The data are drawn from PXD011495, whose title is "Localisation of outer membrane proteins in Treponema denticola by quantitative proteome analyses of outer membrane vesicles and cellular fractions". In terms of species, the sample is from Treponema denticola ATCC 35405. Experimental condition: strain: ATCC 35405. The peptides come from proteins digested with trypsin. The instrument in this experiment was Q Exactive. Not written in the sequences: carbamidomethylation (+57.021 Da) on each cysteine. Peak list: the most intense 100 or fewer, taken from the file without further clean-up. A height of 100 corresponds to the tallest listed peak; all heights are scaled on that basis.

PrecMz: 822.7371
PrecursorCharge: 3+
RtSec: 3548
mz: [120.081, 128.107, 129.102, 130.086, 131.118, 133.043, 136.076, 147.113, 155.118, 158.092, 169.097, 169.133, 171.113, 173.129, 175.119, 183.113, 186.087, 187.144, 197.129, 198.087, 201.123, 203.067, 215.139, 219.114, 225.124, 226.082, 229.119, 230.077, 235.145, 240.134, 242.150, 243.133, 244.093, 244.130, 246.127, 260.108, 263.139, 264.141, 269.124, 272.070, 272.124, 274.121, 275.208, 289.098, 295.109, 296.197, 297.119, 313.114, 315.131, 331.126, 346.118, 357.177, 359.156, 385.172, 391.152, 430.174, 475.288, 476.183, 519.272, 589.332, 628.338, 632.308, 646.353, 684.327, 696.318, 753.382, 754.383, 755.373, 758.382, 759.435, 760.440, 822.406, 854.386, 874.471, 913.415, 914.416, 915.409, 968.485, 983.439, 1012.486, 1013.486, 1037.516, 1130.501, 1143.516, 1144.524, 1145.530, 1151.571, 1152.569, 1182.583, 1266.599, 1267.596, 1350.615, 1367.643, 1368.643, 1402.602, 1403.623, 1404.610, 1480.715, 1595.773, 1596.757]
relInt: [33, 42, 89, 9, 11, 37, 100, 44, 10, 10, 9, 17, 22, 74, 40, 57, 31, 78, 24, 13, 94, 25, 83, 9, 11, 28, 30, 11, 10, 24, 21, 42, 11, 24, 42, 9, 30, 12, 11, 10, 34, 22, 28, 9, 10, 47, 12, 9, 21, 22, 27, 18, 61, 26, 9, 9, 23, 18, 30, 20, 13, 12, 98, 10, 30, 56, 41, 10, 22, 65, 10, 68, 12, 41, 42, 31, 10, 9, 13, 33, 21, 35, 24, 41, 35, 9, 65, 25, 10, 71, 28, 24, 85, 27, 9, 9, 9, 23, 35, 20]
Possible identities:
* VTIENASGVDITDNYDIGNAEKK (confidence 99%)
Monoisotopic mass: 2465.1922 Da
Error: -1.1 ppm
Intensity explained: 63%
Cleavages seen: 16 of 22
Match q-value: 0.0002
Protein: Protease complex-associated polypeptide (prcA, F7ITJ4)
Residues whose order the peaks leave open: V1-T2, I3-E4, N5-A6, S7-V9, A20-E21
Annotated peaks: 129.102 (y1-H2O), 130.086 (y1-NH3), 136.076 (Imm-Y), 147.113 (y1), 158.092 (int(NA-CO)), 171.113 (int(IG)), 173.129 (a2), 183.113 (b2-H2O), 186.087 (int(NA)), 187.144 (int(TI-CO)), 197.129 (int(TI-H2O)), 201.123 (b2), 215.139 (int(TI)), 225.124 (int(IE-H2O)), 226.082 (int(EN-H2O)), 229.119 (int(DI)), 230.077 (int(DN)), 243.133 (int(IE)), 244.093 (int(EN)), 244.130 (int(SGV)), 272.124 (int(GVD)), 275.208 (y2), 296.197 (b3-H2O), 297.119 (int(ENA-H2O)), 313.114 (int(TDN-H2O)), 315.131 (int(ENA)), 331.126 (int(TDN)), 357.177 (int(IEN)), 359.156 (int(SGVD)), 475.288 (y4), 519.272 (y9²⁺), 589.332 (y5), 628.338 (b6), 646.353 (y6), 684.327 (y12²⁺), 759.435 (y7), 760.440 (y7 M+1), 874.471 (y8), 1012.486 (y19²⁺), 1037.516 (y9), 1151.571 (y10), 1152.569 (y10 M+1), 1266.599 (y11), 1267.596 (y11 M+1), 1350.615 (y12-NH3), 1367.643 (y12), 1368.643 (y12 M+1), 1480.715 (y13), 1595.773 (y14)